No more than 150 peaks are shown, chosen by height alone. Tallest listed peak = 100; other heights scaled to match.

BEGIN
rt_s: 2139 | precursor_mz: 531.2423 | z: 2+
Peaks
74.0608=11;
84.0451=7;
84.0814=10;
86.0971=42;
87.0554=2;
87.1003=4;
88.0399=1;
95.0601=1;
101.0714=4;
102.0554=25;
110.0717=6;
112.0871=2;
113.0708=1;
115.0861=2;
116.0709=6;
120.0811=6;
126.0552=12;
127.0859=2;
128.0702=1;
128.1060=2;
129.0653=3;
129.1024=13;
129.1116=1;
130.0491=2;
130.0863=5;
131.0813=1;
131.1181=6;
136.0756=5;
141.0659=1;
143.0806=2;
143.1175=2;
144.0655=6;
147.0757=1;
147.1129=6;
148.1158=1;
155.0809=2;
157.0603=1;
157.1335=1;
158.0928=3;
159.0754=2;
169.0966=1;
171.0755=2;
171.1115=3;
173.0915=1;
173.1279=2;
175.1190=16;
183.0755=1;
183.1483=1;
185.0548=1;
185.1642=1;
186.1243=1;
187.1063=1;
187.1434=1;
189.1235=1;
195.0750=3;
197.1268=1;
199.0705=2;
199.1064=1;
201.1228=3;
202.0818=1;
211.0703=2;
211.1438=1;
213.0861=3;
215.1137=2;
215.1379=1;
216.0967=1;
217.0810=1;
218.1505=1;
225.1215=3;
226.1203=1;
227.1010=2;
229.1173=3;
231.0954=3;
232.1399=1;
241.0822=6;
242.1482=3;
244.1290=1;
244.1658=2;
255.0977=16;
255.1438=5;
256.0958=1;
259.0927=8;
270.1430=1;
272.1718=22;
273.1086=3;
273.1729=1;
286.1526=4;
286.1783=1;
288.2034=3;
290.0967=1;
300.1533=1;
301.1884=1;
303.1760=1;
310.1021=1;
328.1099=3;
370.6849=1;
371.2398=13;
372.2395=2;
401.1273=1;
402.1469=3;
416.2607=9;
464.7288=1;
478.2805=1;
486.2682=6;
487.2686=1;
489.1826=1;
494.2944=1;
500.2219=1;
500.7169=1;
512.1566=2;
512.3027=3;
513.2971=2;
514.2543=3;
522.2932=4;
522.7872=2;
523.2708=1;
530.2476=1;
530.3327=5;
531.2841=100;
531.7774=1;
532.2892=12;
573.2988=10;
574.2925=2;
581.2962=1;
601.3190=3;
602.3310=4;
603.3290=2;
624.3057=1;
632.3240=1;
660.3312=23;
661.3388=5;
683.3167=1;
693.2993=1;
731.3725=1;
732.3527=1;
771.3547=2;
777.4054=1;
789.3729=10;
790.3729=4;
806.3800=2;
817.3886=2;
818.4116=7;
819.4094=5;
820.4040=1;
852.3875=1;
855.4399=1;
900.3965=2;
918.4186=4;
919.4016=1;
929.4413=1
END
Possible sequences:
1. (ac)-TEESSDVPR	very strong
Modified residues: acetylation on the N-terminus
Molecular formula: C42H68N12O20
Precursor error: +2.6 ppm
Matched intensity: 32%
Bond coverage: 8 of 8
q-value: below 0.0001
Protein: F-actin-uncapping protein LRRC16A (CARMIL1, Q5VZK9)
Residues: 2-10
Assignments:
- 175.1190: y(1) +R
- 272.1718: y(2) +P
- 371.2398: y(3) +V
- 486.2682: y(4) +D
- 573.2988: y(5) +S
- 660.3312: y(6) +S
- 789.3729: y(7) +E
- 918.4186: y(8) +E
- 144.0655: b(1) +(ac)-T
- 273.1086: b(2) +E
- 402.1469: b(3) +E
- 489.1826: b(4) +S
- 158.0928: y(1)-NH3
- 255.1438: y(2)-NH3
- 255.0977: b(2)-H2O
- 116.0709: a(1)
- 290.0967: internal SSD
- 74.0608: T immonium
- 84.0451: E-H2O immonium
- 88.0399: D immonium
- 102.0554: E immonium
- 112.0871: R-NH3 immonium
- 273.1729: y(2) iso1
- 372.2395: y(3) iso1
- 487.2686: y(4) iso1
- 661.3388: y(6) iso1
- 790.3729: y(7) iso1

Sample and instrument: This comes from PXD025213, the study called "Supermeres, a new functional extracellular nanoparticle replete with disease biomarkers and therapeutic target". This one is from Homo sapiens. Proteolytic enzyme: trypsin. The measurements used Q Exactive Plus as the mass spectrometer and HCD for fragmentation.